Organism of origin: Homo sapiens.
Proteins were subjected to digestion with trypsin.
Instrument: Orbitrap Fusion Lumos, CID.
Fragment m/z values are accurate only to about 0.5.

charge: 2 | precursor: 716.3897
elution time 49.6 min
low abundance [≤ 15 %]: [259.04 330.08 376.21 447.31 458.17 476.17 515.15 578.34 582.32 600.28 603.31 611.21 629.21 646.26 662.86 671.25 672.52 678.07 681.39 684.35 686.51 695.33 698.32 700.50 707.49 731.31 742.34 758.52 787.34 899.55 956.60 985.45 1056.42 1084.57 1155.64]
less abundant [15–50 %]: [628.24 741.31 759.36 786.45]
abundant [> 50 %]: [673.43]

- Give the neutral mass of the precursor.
  A neutral mass of 1430.765 Da follows from (m/z − 1.00728) × 2.

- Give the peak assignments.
  376.21 y1 +K(+229.16) | 447.31 y2 +A | 673.43 y4 +PE | 786.45 y5 +L | 899.55 y6 +L | 956.60 y7 +G | 1155.64 y9 +AQ | 476.17 b4 | 646.26 b6 +GL | 759.36 b7 +L | 985.45 b9 +PE | 1056.42 b10 +A | 259.04 b2-18 | 330.08 b3-18 | 458.17 b4-18 | 515.15 b5-18 | 628.24 b6-18 | 741.31 b7-18 | 707.49 p-18^2+ | 787.34 y5 isotope

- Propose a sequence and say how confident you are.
  EM(+15.99)AQGLLPEAK(+229.16) [almost certain]

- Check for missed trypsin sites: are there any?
  Zero.